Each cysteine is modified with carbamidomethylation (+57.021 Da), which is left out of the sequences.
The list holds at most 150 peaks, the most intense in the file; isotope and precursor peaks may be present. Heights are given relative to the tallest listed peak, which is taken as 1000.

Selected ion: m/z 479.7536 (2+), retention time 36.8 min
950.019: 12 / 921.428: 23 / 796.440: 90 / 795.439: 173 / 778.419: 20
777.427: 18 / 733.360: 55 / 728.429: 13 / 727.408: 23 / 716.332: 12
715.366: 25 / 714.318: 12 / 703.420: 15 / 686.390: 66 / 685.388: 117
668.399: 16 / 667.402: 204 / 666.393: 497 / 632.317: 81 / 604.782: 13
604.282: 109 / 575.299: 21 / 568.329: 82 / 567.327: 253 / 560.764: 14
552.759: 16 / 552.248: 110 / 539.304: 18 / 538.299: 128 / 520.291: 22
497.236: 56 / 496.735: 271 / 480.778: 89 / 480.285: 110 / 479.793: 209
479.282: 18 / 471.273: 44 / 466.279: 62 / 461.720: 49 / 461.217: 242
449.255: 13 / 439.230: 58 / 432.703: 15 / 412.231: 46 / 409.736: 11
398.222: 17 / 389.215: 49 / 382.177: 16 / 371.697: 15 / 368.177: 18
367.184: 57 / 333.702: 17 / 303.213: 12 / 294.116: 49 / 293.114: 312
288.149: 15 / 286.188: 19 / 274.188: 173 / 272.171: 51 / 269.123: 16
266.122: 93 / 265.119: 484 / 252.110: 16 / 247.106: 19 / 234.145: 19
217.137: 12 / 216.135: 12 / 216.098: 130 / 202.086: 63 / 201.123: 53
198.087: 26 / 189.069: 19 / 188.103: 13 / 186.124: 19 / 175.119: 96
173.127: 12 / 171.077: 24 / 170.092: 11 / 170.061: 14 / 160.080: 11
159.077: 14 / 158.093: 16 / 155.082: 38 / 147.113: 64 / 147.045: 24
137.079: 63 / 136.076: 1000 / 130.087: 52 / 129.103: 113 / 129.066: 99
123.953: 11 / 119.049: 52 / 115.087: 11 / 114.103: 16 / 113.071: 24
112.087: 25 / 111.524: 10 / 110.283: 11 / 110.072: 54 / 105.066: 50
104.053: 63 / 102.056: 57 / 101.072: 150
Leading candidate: YEVTYRK
Confidence: 99%
Lower-ranked matches: nothing close
Precursor error: +0.7 ppm | Explained intensity: 52% | Backbone bonds with an ion: 6 of 6 | Protein: Ephrin type-A receptor 2 (EPHA2, P29317) | Taxon: Homo sapiens | Precursor neutral mass: 957.493 Da
Interpreted peaks: 136.076 -> imm. Y; 666.393 -> y5; 265.119 -> a2; 293.114 -> b2; 567.327 -> y4; 667.402 -> y5 13C; 795.439 -> y6; 129.103 -> y1-H2O; 266.122 -> a2 13C; 796.440 -> y6 13C; 568.329 -> y4 13C; 147.113 -> y1; 137.079 -> imm. Y 13C; 466.279 -> y3; 102.056 -> imm. E; 201.123 -> internal-VT; 130.087 -> y1-NH3; 294.116 -> b2 13C; 389.215 -> y6-H2O 2+; 112.087 -> imm. R-NH3; 520.291 -> internal-VTYR; 778.419 -> y6-NH3; 286.188 -> y2-NH3; 777.427 -> y6-H2O; 333.702 -> y5 2+; 398.222 -> y6 2+; 668.399 -> y5 13C2; 449.255 -> y3-NH3; 173.127 -> internal-VT-CO; 303.213 -> y2

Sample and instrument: In terms of species, the sample is from Homo sapiens. MS2 fragmentation method: HCD.